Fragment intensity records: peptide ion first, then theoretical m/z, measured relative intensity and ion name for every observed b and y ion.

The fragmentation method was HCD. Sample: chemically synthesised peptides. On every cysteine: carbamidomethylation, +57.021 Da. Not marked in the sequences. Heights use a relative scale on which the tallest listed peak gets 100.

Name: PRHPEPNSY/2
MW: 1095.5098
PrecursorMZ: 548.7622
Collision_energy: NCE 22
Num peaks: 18
182.081 3 y1
254.161 18 b2
269.113 9 y2
309.161 1 b5²⁺
357.688 3 b6²⁺
383.156 1 y3
391.220 34 b3
414.709 28 b7²⁺
458.225 54 b8²⁺
480.209 82 y4
488.273 1 b4
500.236 2 y8²⁺
609.251 1 y5
617.315 100 b5
706.304 27 y6
828.411 8 b7
843.363 11 y7
915.443 1 b8

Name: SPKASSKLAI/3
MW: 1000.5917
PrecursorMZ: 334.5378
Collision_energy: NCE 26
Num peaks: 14
132.102 85 y1
157.097 46 b3²⁺
185.092 16 b2
203.139 27 y2
384.224 21 b4
400.237 26 b8²⁺
409.261 36 y8²⁺
435.756 61 b9²⁺
457.787 100 y9²⁺
471.256 17 b5
531.350 26 y5
618.382 13 y6
689.419 44 y7
817.514 19 y8

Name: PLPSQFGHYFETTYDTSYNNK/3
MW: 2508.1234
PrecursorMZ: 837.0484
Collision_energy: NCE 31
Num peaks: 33
147.113 7 y1
211.144 79 b2
261.156 23 y2
313.151 18 y5²⁺
375.199 34 y3
432.722 7 b8²⁺
538.262 24 y4
603.767 3 y10²⁺
625.294 36 y5
652.309 2 b11²⁺
702.833 2 b12²⁺
726.342 50 y6
753.357 1 b13²⁺
823.354 6 y13²⁺
841.369 51 y7
891.884 7 y14²⁺
920.395 5 y15²⁺
993.929 7 y16²⁺
1004.432 41 y8
1027.500 2 b9
1057.958 2 y17²⁺
1101.474 15 y18²⁺
1105.480 24 y9
1150.000 100 y19²⁺
1206.527 31 y10
1206.543 31 y20²⁺
1303.611 2 b11
1335.570 20 y11
1482.638 23 y12
1645.702 14 y13
1782.761 2 y14
1783.796 2 b15
1839.782 2 y15

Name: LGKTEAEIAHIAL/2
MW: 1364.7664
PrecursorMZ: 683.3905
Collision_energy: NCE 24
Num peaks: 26
132.102 3 y1
171.113 1 b2
203.139 5 y2
299.208 14 b3
316.223 6 y3
400.255 12 b4
453.282 12 y4
524.319 11 y5
525.783 87 b10²⁺
529.298 9 b5
582.325 95 b11²⁺
598.338 18 y11²⁺
600.335 7 b6
617.843 100 b12²⁺
626.848 20 y12²⁺
637.403 6 y6
729.378 9 b7
766.446 7 y7
837.483 10 y8
842.462 8 b8
913.499 11 b9
966.525 9 y9
1050.558 12 b10
1067.573 19 y10
1163.642 2 b11
1195.668 1 y11

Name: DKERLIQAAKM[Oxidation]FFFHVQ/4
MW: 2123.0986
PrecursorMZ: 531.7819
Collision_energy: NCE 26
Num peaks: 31
147.076 6 y1
244.129 1 b2
246.145 3 y2
321.682 1 b5²⁺
378.224 3 b6²⁺
383.204 1 y3
434.240 1 b11³⁺
442.253 1 b7²⁺
457.229 1 y11³⁺
477.772 1 b8²⁺
483.262 2 b12³⁺
486.226 1 y7²⁺
513.291 1 b9²⁺
530.272 2 y4
532.285 100 b13³⁺
532.618 1 y13³⁺
577.338 4 b10²⁺
584.652 1 y14³⁺
585.792 1 y9²⁺
621.310 3 y10²⁺
626.994 9 b15³⁺
627.666 13 y15³⁺
660.017 5 b16³⁺
677.341 2 y5
685.340 3 y11²⁺
741.882 1 y12²⁺
755.441 1 b6
824.409 2 y6
871.458 2 b14²⁺
939.988 1 b15²⁺
1025.574 1 b9

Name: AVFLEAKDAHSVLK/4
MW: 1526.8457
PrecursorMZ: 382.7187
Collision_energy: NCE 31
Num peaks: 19
147.113 100 y1
171.113 51 b2
260.197 52 y2
292.182 8 y5²⁺
318.181 7 b3
327.700 19 y6²⁺
359.265 8 y3
404.231 14 y11³⁺
446.297 32 y4
449.261 27 y8²⁺
484.780 57 y9²⁺
549.301 47 y10²⁺
605.843 44 y11²⁺
654.393 20 y6
679.377 11 y12²⁺
769.420 64 y7
897.515 11 y8
968.552 16 y9
1097.595 6 y10

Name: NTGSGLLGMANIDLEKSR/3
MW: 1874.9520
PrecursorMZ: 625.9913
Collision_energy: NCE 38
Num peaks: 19
175.119 27 y1
216.098 53 b2
262.151 18 y2
273.119 4 b3
390.246 35 y3
487.767 5 y8²⁺
519.289 26 y4
523.285 18 y9²⁺
617.316 15 y11²⁺
632.373 78 y5
673.858 11 y12²⁺
747.400 100 y6
830.938 3 y16²⁺
860.484 38 y7
974.527 53 y8
1045.564 58 y9
1176.604 13 y10
1233.626 69 y11
1346.710 13 y12